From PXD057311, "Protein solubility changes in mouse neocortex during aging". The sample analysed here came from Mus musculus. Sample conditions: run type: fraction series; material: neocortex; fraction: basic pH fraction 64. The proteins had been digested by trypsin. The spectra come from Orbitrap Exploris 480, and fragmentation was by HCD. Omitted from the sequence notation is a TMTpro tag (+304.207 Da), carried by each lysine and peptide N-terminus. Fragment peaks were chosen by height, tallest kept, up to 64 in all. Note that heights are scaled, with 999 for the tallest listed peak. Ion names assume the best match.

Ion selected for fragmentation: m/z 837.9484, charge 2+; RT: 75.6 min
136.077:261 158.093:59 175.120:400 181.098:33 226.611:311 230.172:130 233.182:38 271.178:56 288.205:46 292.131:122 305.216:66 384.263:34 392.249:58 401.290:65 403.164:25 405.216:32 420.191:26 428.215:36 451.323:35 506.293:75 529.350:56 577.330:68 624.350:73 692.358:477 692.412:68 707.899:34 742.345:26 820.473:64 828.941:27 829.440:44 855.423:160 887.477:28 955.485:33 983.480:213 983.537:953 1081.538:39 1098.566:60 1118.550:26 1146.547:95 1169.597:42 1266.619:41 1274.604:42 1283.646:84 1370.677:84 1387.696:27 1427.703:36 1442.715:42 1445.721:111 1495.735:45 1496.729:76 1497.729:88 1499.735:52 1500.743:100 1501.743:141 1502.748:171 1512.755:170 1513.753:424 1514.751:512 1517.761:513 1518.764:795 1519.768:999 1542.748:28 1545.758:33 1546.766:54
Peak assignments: 983.537 is y7, 692.358 is b4, 175.120 is y1, 136.077 is imm Y, 983.480 is b6, 855.423 is b5, 292.131 is YQ internal, 1146.547 is b7, 1283.646 is y10, 506.293 is b2, 577.330 is b3, 692.412 is y5, 305.216 is cleaved tag, 401.290 is y3, 820.473 is y6, 1098.566 is y8, 158.093 is y1-17, 392.249 is b1, 529.350 is y4, 271.178 is y2-17, 288.205 is y2, 829.440 is precursor-17^2, 1169.597 is y9, 1274.604 is b8, 1266.619 is y10-17, 1081.538 is y8-17, 384.263 is y3-17, 955.485 is a6, 405.216 is YQL internal, 1387.696 is b9, 828.941 is precursor-18^2, 420.191 is QYQ internal, 1118.550 is a7
Rank 1: SNADYQYQLLR
Estimated confidence: 99%
Elemental formula: C68[13C]7H116N18[15N]2O23
Monoisotopic mass: 1673.8698 Da
Error: +7.4 ppm
Explained intensity: 43%
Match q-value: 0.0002
Protein: CCR4-NOT transcription complex subunit 7 (Cnot7, Q60809)
Location: 56-66
Organism: Mus musculus
Precursor neutral mass: 1673.882 Da
Stretches of unproven order: none